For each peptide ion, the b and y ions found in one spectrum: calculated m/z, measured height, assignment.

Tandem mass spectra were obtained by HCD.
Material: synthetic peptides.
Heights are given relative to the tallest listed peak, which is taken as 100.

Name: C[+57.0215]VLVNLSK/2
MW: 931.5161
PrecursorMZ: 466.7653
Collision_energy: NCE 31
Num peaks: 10
147.113 8 y1
234.145 21 y2
260.106 37 b2
347.229 13 y3
373.190 11 b3
461.272 30 y4
472.259 2 b4
560.340 33 y5
673.424 100 y6
772.493 11 y7

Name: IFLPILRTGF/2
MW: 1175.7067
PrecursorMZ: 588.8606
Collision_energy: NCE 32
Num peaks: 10
261.160 51 b2
374.244 3 b3
402.242 29 y7++
458.784 4 y8++
480.257 3 y4
593.341 12 y5
706.425 9 y6
803.477 100 y7
916.561 19 y8
1063.630 4 y9

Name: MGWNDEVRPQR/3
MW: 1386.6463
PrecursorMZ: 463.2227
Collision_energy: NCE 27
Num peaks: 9
175.119 2 y1
189.069 3 b2
328.204 5 y5++
392.725 6 y6++
400.230 2 y3
450.238 4 y7++
507.260 18 y8++
600.299 27 y9++
628.810 100 y10++

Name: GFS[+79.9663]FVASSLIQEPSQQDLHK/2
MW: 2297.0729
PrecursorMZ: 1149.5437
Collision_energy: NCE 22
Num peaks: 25
284.172 5 y2
397.256 13 y3
512.283 7 y4
618.232 11 b5
640.341 9 y5
689.269 9 b6
768.400 4 y6
776.302 5 b7
805.413 5 y14++
840.931 16 y15++
890.465 13 y16++
952.485 100 y8
964.000 23 y17++
976.418 5 b9
1047.499 14 y18++
1076.491 9 b19++
1081.527 43 y9
1089.502 15 b10
1209.586 40 y10
1217.560 13 b11
1322.670 25 y11
1346.603 26 b12
1435.754 6 y12
1522.786 8 y13
1609.818 10 y14

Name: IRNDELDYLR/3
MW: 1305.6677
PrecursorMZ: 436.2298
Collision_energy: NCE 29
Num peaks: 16
175.119 17 y1
226.137 2 y3++
250.135 7 b4++
270.192 5 b2
288.203 18 y2
314.656 7 b5++
340.192 2 y5++
384.235 4 b3
451.266 56 y3
499.262 43 b4
566.293 100 y4
597.299 3 y9++
628.305 93 b5
679.377 21 y5
741.389 6 b6
856.416 6 b7

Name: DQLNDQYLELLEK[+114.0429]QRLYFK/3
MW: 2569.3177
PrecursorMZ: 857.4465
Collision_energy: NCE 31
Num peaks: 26
147.113 4 y1
244.093 100 b2
294.181 9 y2
357.177 11 b3
457.245 5 y3
471.220 4 b4
548.817 2 y7++
570.329 4 y4
586.247 2 b5
613.338 4 y8++
669.880 5 y9++
726.430 13 y5
790.943 15 y11++
847.485 26 y12++
854.488 7 y6
929.017 30 y13++
993.046 18 y14++
1050.560 34 y15++
1096.626 9 y7
1107.581 67 y16++
1164.123 49 y17++
1225.669 11 y8
1338.753 7 y9
1451.837 6 y10
1580.880 5 y11
1693.964 3 y12

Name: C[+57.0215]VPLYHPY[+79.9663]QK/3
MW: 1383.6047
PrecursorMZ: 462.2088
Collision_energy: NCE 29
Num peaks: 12
147.113 15 y1
260.106 14 b2
275.171 2 y2
308.131 4 y4++
458.192 8 y6++
514.734 7 y7++
518.201 2 y3
563.260 100 y8++
615.254 61 y4
752.313 20 y5
915.376 17 y6
1028.460 7 y7

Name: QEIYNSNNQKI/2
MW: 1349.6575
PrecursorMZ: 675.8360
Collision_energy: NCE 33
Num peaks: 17
132.102 5 y1
258.108 100 b2
260.197 46 y2
371.193 39 b3
388.255 8 y3
490.743 4 y8++
502.298 17 y4
534.256 3 b4
610.289 12 b10++
616.341 16 y5
648.299 3 b5
703.373 48 y6
817.416 73 y7
849.374 7 b7
980.480 89 y8
1093.564 43 y9
1222.606 6 y10

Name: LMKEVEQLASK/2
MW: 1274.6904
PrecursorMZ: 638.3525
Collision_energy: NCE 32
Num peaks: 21
147.113 14 y1
234.145 29 y2
245.132 13 b2
305.182 20 y3
418.266 10 y4
429.723 2 b7++
486.265 1 b8++
502.269 20 b4
516.290 100 y9++
546.325 10 y5
581.810 39 y10++
601.338 7 b5
675.367 25 y6
730.380 3 b6
774.436 41 y7
858.439 5 b7
903.478 60 y8
971.523 2 b8
1031.573 42 y9
1042.560 4 b9
1129.592 1 b10

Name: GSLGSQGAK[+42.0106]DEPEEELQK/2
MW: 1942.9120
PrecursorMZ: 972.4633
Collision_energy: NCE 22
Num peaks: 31
147.113 16 y1
258.145 3 b3
275.171 20 y2
315.166 8 b4
388.255 15 y3
402.198 9 b5
517.298 14 y4
530.257 23 b6
587.278 7 b7
646.341 11 y5
658.315 20 b8
771.868 38 y13++
815.384 61 y14++
828.421 20 b9
835.381 2 b16++
872.436 100 y7
899.411 3 b17++
943.448 24 b10
1001.479 40 y8
1072.491 44 b11
1116.505 66 y9
1286.611 55 y10
1298.586 8 b13
1357.648 19 y11
1414.670 72 y12
1427.629 8 b14
1542.728 9 y13
1556.671 7 b15
1629.760 13 y14
1669.755 12 b16
1797.814 3 b17

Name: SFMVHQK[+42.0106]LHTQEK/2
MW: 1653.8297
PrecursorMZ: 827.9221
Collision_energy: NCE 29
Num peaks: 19
235.108 42 b2
276.155 12 y2
366.148 51 b3
505.262 18 y4
595.817 100 y9++
602.276 25 b5
642.321 48 y5
645.352 45 y10++
690.348 18 b11++
710.872 73 y11++
730.334 17 b6
754.869 84 b12++
755.405 17 y6
900.440 24 b7
925.510 19 y7
1013.524 54 b8
1053.569 71 y8
1150.583 19 b9
1190.628 80 y9

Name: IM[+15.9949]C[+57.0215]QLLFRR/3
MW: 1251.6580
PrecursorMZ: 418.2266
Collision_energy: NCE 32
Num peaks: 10
175.119 36 y1
239.648 2 y3++
261.127 3 b2
296.190 3 y4++
352.732 7 y5++
416.761 13 y6++
478.288 5 y3
496.777 100 y7++
570.294 46 y8++
591.373 3 y4

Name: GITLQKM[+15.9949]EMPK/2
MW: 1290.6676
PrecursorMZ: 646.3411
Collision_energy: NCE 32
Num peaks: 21
147.113 14 y1
171.113 26 b2
244.166 100 y2
272.160 45 b3
375.206 14 y3
385.245 6 b4
454.222 5 y7++
459.242 3 b8++
504.249 6 y4
510.764 14 y8++
513.303 4 b5
561.288 39 y9++
617.830 3 y10++
651.284 13 y5
779.379 20 y6
788.433 3 b7
907.438 23 y7
917.476 12 b8
1020.522 13 y8
1048.517 13 b9
1121.569 13 y9

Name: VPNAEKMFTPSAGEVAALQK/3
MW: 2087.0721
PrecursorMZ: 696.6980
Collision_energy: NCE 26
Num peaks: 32
147.113 9 y1
197.128 9 b2
275.171 8 y2
311.171 2 b3
388.255 6 y3
459.293 9 y4
509.755 8 b9++
511.251 4 b5
530.330 15 y5
535.796 100 y11++
586.320 13 y12++
601.797 8 b11++
629.398 19 y6
637.316 8 b12++
665.827 4 b13++
730.348 9 b14++
758.441 9 y7
770.387 8 b7
779.882 2 b15++
789.421 4 y15++
815.462 43 y8
850.919 2 b17++
853.943 2 y16++
886.499 23 y9
889.461 8 y17++
917.455 11 b8
946.483 21 y18++
973.531 17 y10
995.009 9 y19++
1018.503 34 b9
1070.584 45 y11
1171.632 2 y12